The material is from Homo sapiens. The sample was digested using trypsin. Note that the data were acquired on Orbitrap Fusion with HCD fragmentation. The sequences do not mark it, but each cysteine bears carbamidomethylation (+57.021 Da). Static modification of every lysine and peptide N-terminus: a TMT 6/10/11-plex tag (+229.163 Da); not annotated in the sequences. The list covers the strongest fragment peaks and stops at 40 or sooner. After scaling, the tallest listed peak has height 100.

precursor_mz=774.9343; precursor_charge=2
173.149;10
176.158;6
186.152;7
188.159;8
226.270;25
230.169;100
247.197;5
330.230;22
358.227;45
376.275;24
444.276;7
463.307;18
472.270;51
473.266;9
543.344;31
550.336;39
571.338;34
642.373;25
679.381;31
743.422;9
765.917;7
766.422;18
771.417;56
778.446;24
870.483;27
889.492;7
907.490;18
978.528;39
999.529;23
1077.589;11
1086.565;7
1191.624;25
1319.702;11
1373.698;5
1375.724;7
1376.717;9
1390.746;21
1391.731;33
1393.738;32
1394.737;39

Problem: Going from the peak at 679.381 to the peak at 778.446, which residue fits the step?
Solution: A gap of 99.065 fits valine (V), residue mass 99.068.

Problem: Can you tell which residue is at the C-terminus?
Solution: Lysine, symbol K.

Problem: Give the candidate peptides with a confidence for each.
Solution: QNVAEVESSK (prob. 99%)

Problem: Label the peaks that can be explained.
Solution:
ion	m/z
cleaved tag	230.169
a1	330.230
b1	358.227
y1	376.275
a2	444.276
y2	463.307
b2	472.270
a3	543.344
y3	550.336
b3	571.338
b4	642.373
y4	679.381
a5	743.422
p-NH3++	766.422
b5	771.417
y5	778.446
b6	870.483
y6	907.490
y7	978.528
b7	999.529
y8	1077.589
b8	1086.565